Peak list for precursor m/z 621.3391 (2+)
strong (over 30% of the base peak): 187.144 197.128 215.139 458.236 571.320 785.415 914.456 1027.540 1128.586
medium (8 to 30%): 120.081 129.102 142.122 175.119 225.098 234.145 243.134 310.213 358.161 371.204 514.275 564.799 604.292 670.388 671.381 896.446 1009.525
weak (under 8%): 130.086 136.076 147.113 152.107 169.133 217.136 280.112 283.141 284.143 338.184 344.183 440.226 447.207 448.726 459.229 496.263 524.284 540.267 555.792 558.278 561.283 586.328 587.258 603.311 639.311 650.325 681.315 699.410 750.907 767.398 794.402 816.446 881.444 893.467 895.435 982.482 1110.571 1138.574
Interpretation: ITLEDVISHSK
Confidence in the match: 99%
Modifications: none; Chemical formula: C54H92N14O19; Calculated mass: 1240.6663 Da; Error: -2.1 ppm; Bonds covered: 10 of 10; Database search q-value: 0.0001; Protein match: Ras GTPase-activating-like protein IQGAP2 (IQGAP2, Q13576); Measured neutral mass: 1240.664 Da; Order not fixed by the main ion series: none
Matched peaks: y1-18 129.10, y1-17 130.09, y1 147.11, a2 187.14, b2-18 197.13, b2 215.14, SH internal 225.10, y2 234.15, LE internal 243.13, b3-18 310.21, ISH internal 338.18, TLE internal 344.18, LED internal 358.16, y3 371.20, y4-18 440.23, y8-18^2 448.73, y4 458.24, y9^2 514.28, y10-18^2 555.79, y10^2 564.80, y5 571.32, y6 670.39, y7-18 767.40, y7 785.42, y8-18 896.45, y8 914.46, y9-18 1009.53, y9 1027.54, y10-18 1110.57, y10 1128.59

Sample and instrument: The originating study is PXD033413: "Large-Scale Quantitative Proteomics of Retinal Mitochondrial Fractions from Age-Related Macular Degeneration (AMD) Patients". The sample was obtained from Homo sapiens. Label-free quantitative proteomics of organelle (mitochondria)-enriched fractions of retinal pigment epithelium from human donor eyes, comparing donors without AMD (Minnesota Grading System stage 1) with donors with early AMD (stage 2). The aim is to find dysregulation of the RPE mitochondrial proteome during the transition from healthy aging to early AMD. Recorded for this sample: material: retinal pigment epithelium, organelle-enriched fraction; clinical group: no AMD (Minnesota Grading System stage 1). The proteins had been digested by trypsin. Note that the instrument was Orbitrap Fusion Lumos.